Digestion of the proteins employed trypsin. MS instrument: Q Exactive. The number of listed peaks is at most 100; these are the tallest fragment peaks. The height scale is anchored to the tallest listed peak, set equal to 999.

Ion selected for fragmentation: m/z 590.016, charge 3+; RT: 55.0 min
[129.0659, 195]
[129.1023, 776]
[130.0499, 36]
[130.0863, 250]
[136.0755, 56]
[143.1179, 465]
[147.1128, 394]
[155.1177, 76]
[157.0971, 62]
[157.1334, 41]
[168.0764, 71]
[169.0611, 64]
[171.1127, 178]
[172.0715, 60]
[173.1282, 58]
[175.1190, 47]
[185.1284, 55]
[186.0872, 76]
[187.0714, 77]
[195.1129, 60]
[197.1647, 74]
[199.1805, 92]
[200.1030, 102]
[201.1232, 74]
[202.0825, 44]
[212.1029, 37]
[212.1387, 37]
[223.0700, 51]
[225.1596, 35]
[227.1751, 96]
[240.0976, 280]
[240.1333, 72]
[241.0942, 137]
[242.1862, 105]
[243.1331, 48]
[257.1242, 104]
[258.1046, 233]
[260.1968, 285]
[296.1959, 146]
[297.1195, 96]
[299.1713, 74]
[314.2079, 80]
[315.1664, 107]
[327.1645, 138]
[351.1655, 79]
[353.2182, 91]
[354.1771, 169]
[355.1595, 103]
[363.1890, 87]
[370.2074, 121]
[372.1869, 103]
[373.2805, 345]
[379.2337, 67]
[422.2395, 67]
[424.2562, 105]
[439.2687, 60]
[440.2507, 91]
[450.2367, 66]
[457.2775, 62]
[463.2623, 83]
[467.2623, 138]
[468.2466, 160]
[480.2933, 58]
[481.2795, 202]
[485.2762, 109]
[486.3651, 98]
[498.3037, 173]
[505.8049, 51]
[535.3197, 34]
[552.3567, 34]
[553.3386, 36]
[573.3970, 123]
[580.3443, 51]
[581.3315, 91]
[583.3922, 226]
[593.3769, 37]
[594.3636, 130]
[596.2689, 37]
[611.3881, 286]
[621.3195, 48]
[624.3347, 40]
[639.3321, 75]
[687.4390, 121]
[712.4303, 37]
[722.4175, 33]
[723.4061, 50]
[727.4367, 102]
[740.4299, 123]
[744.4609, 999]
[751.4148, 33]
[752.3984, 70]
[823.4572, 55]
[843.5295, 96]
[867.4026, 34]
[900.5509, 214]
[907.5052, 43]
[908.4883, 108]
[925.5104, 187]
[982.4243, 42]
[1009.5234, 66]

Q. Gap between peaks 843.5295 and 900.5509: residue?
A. The two peaks differ by 57.0214; this matches glycine (G), residue mass 57.0215.

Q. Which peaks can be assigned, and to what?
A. 147.1128 (y1+), 260.1968 (y2+), 373.2805 (y3+), 486.3651 (y4+), 573.3970 (y5+), 687.4390 (y6+), 744.4609 (y7+), 843.5295 (y8+), 900.5509 (y9+), 242.1862 (b2+), 498.3037 (b5+), 611.3881 (b6+), 740.4299 (b7+), 925.5104 (b9+), 463.2623 (b9++), 129.1023 (y1-H2O+), 130.0863 (y1-NH3+), 727.4367 (y7-NH3+), 505.8049 (y10-H2O++), 225.1596 (b2-NH3+), 296.1959 (b3-NH3+), 424.2562 (b4-NH3+), 212.1387 (b4-H2O++), 480.2933 (b5-H2O+), 481.2795 (b5-NH3+), 593.3769 (b6-H2O+), 594.3636 (b6-NH3+), 722.4175 (b7-H2O+), 723.4061 (b7-NH3+), 907.5052 (b9-H2O+), 908.4883 (b9-NH3+), 583.3922 (a6+), 712.4303 (a7+), 157.0971 (GV internal), 157.1334 (LA-CO internal), 172.0715 (GN internal), 173.1282 (SI-CO internal), 185.1284 (LA internal), 186.0872 (QG internal), 199.1805 (IL-CO internal), 200.1030 (AQ internal), 201.1232 (SI internal), 202.0825 (NS internal), 227.1751 (IL internal), 243.1331 (IE internal), 257.1242 (AQG internal), 299.1713 (QGI internal), 314.2079 (SIL internal), 315.1664 (NSI internal), 370.2074 (LAQG internal), 372.1869 (GNSI internal)

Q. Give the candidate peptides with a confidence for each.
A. KLAQGIEQGVGNSILIK
Posterior probability: 99%
Next best: none found
Likely co-fragmented peptide: GIGEALYISEK (2+), giving 171.1127 (b2+), 363.1890 (y3+), 639.3321 (y5+), 823.4572 (y7+), 1009.5234 (y9+)